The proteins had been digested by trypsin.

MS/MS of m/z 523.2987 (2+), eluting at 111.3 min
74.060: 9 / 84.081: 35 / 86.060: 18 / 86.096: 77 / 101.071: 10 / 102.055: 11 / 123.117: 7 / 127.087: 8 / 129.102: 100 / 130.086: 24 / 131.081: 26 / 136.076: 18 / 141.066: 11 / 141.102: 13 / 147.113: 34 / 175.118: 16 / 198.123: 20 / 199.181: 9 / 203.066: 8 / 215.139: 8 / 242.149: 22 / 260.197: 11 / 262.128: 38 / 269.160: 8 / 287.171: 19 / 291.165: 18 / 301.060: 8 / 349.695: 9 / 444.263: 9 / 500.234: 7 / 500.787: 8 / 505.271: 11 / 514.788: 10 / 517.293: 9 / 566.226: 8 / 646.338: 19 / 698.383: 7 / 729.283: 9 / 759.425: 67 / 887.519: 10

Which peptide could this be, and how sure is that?
[Carbamidomethyl]-TKLEEQLK (confidence 85%)

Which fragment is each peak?
* 147.113 = y1
* 260.197 = y2
* 517.293 = y4
* 646.338 = y5
* 759.425 = y6
* 887.519 = y7
* 444.263 = y7++
* 287.171 = b2
* 129.102 = y1-H2O
* 130.086 = y1-NH3
* 269.160 = b2-H2O
* 131.081 = a1
* 514.788 = precursor-NH3++
* 242.149 = internal QL
* 500.234 = internal LEEQ
* 74.060 = Imm-T
* 84.081 = Imm-K-NH3
* 86.096 = Imm-L/I
* 101.071 = Imm-Q
* 102.055 = Imm-E

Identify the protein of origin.
AAA family ATPase (RGC53_06700, A0AAW8XGB3, Helicobacter pylori), residues 421 to 428; number of other genes with the same peptide: 6.

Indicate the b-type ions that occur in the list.
b2.